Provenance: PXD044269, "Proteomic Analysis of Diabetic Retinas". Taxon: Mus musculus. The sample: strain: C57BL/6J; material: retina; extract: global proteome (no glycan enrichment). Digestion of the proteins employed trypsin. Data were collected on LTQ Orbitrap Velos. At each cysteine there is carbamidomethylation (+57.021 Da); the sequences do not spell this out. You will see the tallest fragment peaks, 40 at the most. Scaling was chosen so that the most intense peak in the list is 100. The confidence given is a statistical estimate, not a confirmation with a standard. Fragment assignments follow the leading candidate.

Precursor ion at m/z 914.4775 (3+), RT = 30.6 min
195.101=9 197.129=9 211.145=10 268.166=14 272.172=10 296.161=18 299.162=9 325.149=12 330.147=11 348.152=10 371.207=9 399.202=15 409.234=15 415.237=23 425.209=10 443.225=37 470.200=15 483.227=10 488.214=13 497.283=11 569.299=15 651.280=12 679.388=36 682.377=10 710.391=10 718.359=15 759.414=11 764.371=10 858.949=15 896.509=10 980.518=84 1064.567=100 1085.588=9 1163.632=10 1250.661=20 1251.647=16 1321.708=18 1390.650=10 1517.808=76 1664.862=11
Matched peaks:
- y2, 272.172
- y7, 679.388
- y10, 1064.567
- y11, 1163.632
- y12, 1250.661
- y13, 1321.708
- y15, 1517.808
- y15^2+, 759.414
- y16, 1664.862
- y19^2+, 980.518
- b4-H2O, 325.149
- b5-H2O, 488.214
- b6-H2O, 651.280
- b7-H2O, 764.371
- internal PV, 197.129
- internal LP, 211.145
- internal PVA, 268.166
- internal PPT, 296.161
- internal PSY, 348.152
- internal PPTF, 443.225
Likeliest peptide: TGPSYYLPPTFPVASVPCKPGGPVPR
How sure: fairly high
Runners-up: none close
PTMs: only the fixed ones
Theoretical neutral mass: 2740.4047 Da
Mass error: +2.2 ppm
Backbone bonds with an ion: 9 of 25
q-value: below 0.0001
Protein match: Phosphoribosylformylglycinamidine synthase (Pfas, Q5SUR0)
Residues: 1038-1063
Protein's organism: Mus musculus
Residues the ladder does not order: T1-L7, P8-T10, P12-V13, P17-K19, P20-V24, P25-R26